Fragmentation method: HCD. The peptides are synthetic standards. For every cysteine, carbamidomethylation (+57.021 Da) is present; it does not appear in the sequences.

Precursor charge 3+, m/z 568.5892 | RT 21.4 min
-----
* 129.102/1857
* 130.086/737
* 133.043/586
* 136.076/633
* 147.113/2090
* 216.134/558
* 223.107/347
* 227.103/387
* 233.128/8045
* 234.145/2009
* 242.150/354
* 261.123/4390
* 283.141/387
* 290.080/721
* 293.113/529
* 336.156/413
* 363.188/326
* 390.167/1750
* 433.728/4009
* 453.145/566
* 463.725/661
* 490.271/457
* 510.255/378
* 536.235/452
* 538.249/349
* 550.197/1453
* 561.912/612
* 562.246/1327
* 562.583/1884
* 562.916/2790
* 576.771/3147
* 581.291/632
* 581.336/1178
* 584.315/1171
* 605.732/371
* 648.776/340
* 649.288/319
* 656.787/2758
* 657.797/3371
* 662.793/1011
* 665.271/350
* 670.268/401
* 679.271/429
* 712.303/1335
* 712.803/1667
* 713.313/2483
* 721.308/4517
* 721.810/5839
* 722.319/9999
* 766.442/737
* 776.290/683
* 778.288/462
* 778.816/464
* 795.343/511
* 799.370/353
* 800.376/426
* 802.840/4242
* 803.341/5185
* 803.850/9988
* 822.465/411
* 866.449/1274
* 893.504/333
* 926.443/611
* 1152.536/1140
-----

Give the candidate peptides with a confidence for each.
- PYECNNCGKSFISK 99%

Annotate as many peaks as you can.
ion	m/z
y1-H2O+	129.102
y1-NH3+	130.086
immonium C(cam)	133.043
immonium Y	136.076
y1+	147.113
y2-H2O+	216.134
a2+	233.128
y2+	234.145
b2+	261.123
internal EC	290.080
internal YE	293.113
b3+	390.167
internal YEC	453.145
y13+++	536.235
b4+	550.197
p-H2O+++	562.583
p-NH3+++	562.916
y5+	581.336
b10++	605.732
y11-NH3++	649.288
y11++	657.797
b11-H2O++	670.268
b11++	679.271
y12-H2O++	713.313
y12++	722.319
y7+	766.442
b6+	778.288
y13-NH3++	795.343
y13++	803.850